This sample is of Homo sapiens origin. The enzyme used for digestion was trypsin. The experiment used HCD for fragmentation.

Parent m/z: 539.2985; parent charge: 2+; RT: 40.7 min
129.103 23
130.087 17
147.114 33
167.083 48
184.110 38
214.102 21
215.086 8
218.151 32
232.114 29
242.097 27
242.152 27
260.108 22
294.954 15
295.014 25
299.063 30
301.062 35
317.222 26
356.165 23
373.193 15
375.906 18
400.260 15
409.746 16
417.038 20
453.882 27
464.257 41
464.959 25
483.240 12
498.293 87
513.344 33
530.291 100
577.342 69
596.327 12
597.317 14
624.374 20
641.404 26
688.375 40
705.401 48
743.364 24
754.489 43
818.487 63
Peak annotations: 147.114 y1 +K, 218.151 y2 +A, 317.222 y3 +V, 464.257 y4 +M[Oxidation], 577.342 y5 +L, 705.401 y6 +Q, 818.487 y7 +L, 409.746 y7(2+), 260.108 b2 +QM, 373.193 b3 +L, 129.103 y1-18, 130.087 y1-17, 400.260 y4-64, 513.344 y5-64, 641.404 y6-64, 688.375 y6-17, 754.489 y7-64, 242.097 b2-18, 356.165 b3-17, 483.240 b4-18, 596.327 b5-18, 743.364 b6-18, 232.114 a2, 530.291 prec-18(2+), 242.152 LQ internal
ID: QMLQLM[Oxidation]VAK
Estimated probability: 99%
Other possibilities: n/a
Precursor error: +9.5 ppm | Bond coverage: 7 of 8